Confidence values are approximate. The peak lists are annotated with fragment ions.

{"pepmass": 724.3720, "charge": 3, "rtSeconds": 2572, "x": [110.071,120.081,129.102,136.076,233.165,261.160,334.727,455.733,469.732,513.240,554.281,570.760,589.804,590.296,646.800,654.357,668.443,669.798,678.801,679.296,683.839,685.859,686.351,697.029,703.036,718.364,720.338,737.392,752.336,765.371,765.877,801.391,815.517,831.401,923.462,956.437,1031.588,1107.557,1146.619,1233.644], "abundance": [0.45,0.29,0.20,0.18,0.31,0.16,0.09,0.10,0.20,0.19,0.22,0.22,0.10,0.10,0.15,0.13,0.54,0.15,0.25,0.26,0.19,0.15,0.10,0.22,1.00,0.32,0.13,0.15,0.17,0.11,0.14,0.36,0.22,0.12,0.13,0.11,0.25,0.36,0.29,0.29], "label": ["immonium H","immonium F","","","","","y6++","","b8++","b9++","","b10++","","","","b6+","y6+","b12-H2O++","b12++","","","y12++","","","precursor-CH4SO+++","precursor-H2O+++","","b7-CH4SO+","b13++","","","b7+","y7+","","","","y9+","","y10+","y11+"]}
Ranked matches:
- REPLSAM[Oxidation]HSDSEFPLILGR: 0.90
Modified residues: oxidation on M7 | Backbone bonds with an ion: 7 of 18 | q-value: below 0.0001 | Observed mass: 2170.094 Da | Residues whose order the peaks leave open: R1-A6, S11-E12, P14-R19

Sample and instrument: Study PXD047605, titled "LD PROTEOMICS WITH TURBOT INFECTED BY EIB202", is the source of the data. In terms of species, the sample is from Scophthalmus maximus. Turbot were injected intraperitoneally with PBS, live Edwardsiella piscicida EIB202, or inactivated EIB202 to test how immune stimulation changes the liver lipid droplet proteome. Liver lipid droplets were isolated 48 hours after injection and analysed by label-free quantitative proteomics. Liver homogenised in sucrose buffer, lipid droplets purified by ultracentrifugation and washing, proteins extracted; 4D label-free LC-MS/MS on Q Exactive HF. Conditions of this sample: material: liver lipid droplets; time: 48 hours post-injection; treatment: PBS injection (control). Peptides were produced with trypsin as the protease. Instrument used: Q Exactive HF. Fragmentation used: HCD.